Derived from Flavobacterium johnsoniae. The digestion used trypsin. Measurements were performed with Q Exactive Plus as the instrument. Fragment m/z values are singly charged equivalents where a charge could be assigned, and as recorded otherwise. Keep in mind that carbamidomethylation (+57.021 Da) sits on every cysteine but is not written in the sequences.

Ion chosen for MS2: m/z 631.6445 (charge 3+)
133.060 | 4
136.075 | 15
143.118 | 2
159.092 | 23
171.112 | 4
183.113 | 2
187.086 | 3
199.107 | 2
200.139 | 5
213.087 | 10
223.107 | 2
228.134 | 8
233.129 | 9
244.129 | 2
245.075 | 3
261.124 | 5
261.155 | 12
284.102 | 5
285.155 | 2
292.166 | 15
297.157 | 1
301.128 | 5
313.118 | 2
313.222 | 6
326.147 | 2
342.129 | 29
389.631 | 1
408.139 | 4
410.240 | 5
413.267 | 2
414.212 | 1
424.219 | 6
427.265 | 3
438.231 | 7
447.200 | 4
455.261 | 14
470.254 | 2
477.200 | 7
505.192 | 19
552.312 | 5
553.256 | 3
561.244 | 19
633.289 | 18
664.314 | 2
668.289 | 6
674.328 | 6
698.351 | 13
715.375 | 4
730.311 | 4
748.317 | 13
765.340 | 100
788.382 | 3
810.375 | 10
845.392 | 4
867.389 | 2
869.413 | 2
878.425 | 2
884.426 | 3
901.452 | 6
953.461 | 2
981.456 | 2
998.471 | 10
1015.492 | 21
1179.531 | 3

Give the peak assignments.
133.060	y1
136.075	Y immonium
143.118	a2
159.092	W immonium
171.112	b2
200.139	a3
213.087	int PD
228.134	b3
233.129	int PY-CO
244.129	y2-NH3
245.075	int DE
261.124	int PY
261.155	y2
285.155	int GLN
292.166	int YK
301.128	int WN
342.129	int PDE
408.139	int DEY
414.212	int WNI
424.219	y3
427.265	a5
438.231	b5-NH3
447.200	int PYW
455.261	b5
505.192	int PDEY
552.312	b6
553.256	y4
561.244	int NPYW
633.289	int PDEYK
668.289	y5
674.328	int PYWNI
698.351	b7-NH3
715.375	b7
748.317	y6-NH3
765.340	y6
878.425	y7
884.426	b8-NH3
901.452	b8
998.471	b9-NH3
1015.492	b9

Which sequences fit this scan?
#1 LGGLNPYWNIPDEYKN - high

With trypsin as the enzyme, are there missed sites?
No cut occurred after K15, so the count is 1.

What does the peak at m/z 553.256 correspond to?
At m/z 553.256: y4, corresponding to the last 4 residues (EYKN), charge 1+.

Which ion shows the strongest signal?
Identity of m/z 765.340: y6 - the last 6 residues (PDEYKN), charge 1+.

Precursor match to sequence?
A theoretical m/z of 631.6441 puts the error at +0.6 ppm.